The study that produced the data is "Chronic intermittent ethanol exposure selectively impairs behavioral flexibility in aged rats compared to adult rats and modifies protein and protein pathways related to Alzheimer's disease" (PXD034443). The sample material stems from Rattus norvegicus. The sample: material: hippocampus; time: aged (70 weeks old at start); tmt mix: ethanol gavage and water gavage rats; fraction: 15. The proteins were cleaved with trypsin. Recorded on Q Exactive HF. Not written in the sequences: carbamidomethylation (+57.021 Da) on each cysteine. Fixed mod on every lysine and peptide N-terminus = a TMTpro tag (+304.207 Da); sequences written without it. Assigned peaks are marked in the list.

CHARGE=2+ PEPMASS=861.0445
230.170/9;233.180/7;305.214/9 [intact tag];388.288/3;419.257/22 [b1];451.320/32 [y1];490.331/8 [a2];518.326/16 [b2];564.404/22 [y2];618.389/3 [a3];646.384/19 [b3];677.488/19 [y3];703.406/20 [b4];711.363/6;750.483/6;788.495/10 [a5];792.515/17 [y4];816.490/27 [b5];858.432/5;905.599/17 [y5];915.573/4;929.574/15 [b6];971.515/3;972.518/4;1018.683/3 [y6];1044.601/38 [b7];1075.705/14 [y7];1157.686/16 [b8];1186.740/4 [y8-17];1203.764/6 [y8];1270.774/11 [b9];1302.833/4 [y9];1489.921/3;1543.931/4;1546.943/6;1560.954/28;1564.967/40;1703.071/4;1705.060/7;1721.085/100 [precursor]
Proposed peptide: NVQGIIDILK, 0.99
Chemical formula: C66[13C]14H139N15[15N]4O21 | Monoisotopic mass: 1720.0744 Da | Error: +0.0 ppm | Matched intensity: 76% | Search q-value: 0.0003 | Species: Rattus norvegicus